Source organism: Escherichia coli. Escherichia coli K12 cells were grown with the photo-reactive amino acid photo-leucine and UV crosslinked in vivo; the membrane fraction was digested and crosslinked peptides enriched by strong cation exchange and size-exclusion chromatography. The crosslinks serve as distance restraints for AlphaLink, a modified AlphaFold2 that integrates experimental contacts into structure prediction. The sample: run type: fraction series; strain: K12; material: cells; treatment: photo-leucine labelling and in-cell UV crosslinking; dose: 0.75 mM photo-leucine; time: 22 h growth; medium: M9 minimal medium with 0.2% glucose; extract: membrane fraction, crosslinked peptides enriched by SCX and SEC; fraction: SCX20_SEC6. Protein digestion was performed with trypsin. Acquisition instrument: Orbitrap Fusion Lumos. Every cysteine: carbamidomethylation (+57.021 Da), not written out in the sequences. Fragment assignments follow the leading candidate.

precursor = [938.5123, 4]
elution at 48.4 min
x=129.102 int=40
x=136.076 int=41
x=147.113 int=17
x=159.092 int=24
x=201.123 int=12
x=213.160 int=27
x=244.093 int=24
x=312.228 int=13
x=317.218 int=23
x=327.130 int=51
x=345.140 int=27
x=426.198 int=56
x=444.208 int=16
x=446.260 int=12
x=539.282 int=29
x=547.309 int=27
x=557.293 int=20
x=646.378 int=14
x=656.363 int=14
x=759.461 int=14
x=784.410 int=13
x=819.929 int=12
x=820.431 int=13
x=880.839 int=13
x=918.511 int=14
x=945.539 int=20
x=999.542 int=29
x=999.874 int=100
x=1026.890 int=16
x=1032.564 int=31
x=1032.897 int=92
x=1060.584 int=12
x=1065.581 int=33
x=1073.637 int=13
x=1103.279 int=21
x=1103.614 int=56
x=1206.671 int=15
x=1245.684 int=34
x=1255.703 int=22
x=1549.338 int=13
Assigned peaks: 147.113 (y1), 317.218 (y3), 446.260 (y4), 547.309 (y5), 646.378 (y6), 759.461 (y7), 945.539 (y8), 1073.637 (y9), 1245.684 (y11), 1255.703 (y23^2+), 918.511 (y25^3+), 999.542 (y28^3+), 1032.564 (y29^3+), 1065.581 (y30^3+), 1103.279 (y31^3+), 244.093 (b3), 345.140 (b4), 444.208 (b5), 557.293 (b6), 656.363 (b7), 129.102 (y1-H2O), 327.130 (b4-H2O), 426.198 (b5-H2O), 539.282 (b6-H2O), 201.123 (TV internal), 213.160 (VL internal), 312.228 (VLV internal), 159.092 (imm W), 999.874 (y28^3+ 13C), 1032.897 (y29^3+ 13C), 1103.614 (y31^3+ 13C)
Putative IDs:
1. GDATVLVVGADDKVETRPIVASQAIGDKWLVTEGLK [highly likely, 90%]
Monoisotopic mass: 3750.0204 Da
Mass error: -0.1 ppm
Matched intensity: 86%
From protein: Multidrug efflux pump subunit AcrA (acrA, P0AE07)
Location: 319-354
Species: Escherichia coli
Neutral mass: 3750.020 Da
Order not fixed by the main ion series: G1-A3, G9-D11, D12-K13, V14-I25, G26-D27, G34-L35